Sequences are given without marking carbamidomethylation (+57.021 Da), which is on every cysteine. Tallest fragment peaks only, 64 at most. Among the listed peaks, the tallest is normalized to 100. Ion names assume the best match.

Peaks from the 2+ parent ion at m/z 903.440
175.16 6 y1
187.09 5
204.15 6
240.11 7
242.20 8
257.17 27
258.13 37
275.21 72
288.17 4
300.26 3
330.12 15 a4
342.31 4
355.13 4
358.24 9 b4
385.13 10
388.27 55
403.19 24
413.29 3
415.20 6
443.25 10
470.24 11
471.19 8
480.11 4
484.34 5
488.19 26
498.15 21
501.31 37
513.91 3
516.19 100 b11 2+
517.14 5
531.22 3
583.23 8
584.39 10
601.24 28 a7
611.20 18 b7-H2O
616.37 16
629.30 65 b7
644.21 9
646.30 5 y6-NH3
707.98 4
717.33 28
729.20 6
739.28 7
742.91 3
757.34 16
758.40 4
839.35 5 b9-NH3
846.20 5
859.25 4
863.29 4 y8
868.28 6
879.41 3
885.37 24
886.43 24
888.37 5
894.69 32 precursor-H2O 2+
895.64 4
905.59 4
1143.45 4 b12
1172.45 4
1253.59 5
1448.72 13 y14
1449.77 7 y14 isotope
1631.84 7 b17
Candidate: GGSRPSSNLSSLSNASER, 0.99
Modified residues: none
Elemental formula: C70H120N26O30
Calculated mass: 1804.8664 Da
Share of listed intensity explained: 34%
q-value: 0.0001
Protein's organism: Homo sapiens
Residues whose order the peaks leave open: G1-R4, P5-S7, N8-S10, S13-E17

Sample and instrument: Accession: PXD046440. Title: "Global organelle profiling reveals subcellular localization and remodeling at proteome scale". The study's record names Homo sapiens and Human coronavirus OC43. Sample details: strain: HEK293; material: cells. Enzyme used for proteolysis: trypsin. Fragmentation by HCD; spectra measured on Orbitrap Fusion Lumos. The fragment scans are low resolution (about ±0.5 m/z).